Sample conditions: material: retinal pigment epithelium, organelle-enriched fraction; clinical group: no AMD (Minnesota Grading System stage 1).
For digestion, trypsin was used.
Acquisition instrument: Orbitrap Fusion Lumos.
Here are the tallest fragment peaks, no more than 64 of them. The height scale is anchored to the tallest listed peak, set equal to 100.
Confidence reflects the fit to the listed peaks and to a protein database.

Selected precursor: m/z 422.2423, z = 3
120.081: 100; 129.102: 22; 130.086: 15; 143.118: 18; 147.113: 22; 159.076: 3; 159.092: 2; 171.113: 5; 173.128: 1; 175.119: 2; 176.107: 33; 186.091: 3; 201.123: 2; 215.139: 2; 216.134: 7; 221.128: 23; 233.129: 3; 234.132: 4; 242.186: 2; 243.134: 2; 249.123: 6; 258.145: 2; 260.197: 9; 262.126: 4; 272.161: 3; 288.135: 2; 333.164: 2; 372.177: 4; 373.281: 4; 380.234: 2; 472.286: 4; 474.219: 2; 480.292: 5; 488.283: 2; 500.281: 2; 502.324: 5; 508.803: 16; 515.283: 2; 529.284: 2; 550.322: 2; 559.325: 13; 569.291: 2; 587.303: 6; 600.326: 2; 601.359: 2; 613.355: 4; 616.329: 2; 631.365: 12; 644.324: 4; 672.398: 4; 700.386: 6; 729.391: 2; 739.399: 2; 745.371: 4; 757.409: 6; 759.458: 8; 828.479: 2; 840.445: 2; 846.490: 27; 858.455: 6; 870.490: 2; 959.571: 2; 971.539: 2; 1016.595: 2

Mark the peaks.
y1 +K 147.113
y2 +L 260.197
y3 +L 373.281
y4 +E 502.324
y5 +E 631.365
y6 +K 759.458
y6^2+ 380.234
y7 +S 846.490
y8 +L 959.571
y8^2+ 480.292
y9 +G 1016.595
y9^2+ 508.803
y10^2+ +T 559.325
b2 +FT 249.123
y1-18 129.102
y1-17 130.086
y2-18 242.186
y5-18 613.355
y7-18 828.479
y10-18^2+ 550.322
b3-18 288.135
a2 221.128
GL-28 internal 143.118
TG internal 159.076
GL internal 171.113
LS-28 internal 173.128
LS internal 201.123
EL-28 internal 215.139
SK internal 216.134
EL internal 243.134
KE internal 258.145
TGL internal 272.161
EEL internal 372.177
SKEE internal 474.219
imm. F 120.081

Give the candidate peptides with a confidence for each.
FTGLSKEELLK
Est. probability: 99%

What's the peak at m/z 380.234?
m/z 380.234 corresponds to y6^2+, i.e. the last 6 residues (KEELLK), charge 2+.

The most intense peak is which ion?
The annotation at m/z 120.081 is imm. F, which stands for the immonium ion of phenylalanine.

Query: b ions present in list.
b2.

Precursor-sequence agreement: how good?
The m/z should be 422.2431 in theory, so the error is -1.9 ppm.